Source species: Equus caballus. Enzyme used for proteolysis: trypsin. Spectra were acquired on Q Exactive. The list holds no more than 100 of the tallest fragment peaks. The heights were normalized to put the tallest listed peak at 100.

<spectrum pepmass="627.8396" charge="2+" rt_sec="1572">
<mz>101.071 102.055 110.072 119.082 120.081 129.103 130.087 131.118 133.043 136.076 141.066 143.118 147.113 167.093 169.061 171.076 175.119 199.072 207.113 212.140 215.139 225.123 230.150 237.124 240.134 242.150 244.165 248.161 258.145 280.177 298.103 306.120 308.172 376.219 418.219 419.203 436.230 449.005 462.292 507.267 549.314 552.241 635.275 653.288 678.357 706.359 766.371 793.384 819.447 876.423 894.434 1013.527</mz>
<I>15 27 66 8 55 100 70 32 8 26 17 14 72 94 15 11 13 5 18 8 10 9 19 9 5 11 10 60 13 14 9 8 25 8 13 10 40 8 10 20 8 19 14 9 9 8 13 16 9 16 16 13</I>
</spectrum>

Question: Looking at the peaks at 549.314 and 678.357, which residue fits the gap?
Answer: Here the gap is 129.043, a match for glutamate (E) with its residue mass of 129.043.

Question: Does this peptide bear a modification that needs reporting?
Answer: Yes. What should be reported: carbamidomethylation on H3.

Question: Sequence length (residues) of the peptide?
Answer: Number of residues: 10.

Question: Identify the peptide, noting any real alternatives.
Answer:
1. LQH[Carbamidomethyl]LEDTLTK	0.90

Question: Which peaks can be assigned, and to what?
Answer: 147.113 (y1), 248.161 (y2), 462.292 (y4), 706.359 (y6), 819.447 (y7), 1013.527 (y8), 507.267 (y8^2), 242.150 (b2), 436.230 (b3), 549.314 (b4), 678.357 (b5), 793.384 (b6), 894.434 (b7), 129.103 (y1-H2O), 130.087 (y1-NH3), 230.150 (y2-H2O), 225.123 (b2-NH3), 418.219 (b3-H2O), 419.203 (b3-NH3), 876.423 (b7-H2O), 215.139 (int(TL)), 280.177 (int(H[Carbamidomethyl]L-CO)), 308.172 (int(H[Carbamidomethyl]L)), 552.241 (int(H[Carbamidomethyl]LED)), 101.071 (immonium Q), 102.055 (immonium E), 110.072 (immonium H)

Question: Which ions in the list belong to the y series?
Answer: y1, y2, y4, y6, y7 and y8.